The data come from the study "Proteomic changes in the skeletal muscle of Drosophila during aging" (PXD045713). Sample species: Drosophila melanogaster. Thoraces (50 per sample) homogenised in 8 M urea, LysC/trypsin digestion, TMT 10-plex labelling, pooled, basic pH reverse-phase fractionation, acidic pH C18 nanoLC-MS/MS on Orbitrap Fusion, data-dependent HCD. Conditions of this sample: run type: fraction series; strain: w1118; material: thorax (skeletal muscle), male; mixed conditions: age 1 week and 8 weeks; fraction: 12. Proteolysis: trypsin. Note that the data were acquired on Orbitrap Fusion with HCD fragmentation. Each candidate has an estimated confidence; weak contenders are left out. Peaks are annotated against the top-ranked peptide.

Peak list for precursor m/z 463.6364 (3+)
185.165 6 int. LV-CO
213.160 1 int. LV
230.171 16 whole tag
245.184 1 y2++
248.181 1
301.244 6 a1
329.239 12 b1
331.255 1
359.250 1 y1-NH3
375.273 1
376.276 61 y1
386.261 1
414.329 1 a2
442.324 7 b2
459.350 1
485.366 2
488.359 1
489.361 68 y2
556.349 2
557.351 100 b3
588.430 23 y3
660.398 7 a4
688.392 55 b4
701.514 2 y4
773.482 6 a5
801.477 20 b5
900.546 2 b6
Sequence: (tmt)-VIDMLVIK(tmt), probability 99%
Modifications: a TMT 6/10/11-plex tag on the N-terminus and a TMT 6/10/11-plex tag on K8; Calculated monoisotopic mass: 1387.8878 Da; Explained intensity: 97%; Taxon: Drosophila melanogaster; Precursor neutral mass: 1387.887 Da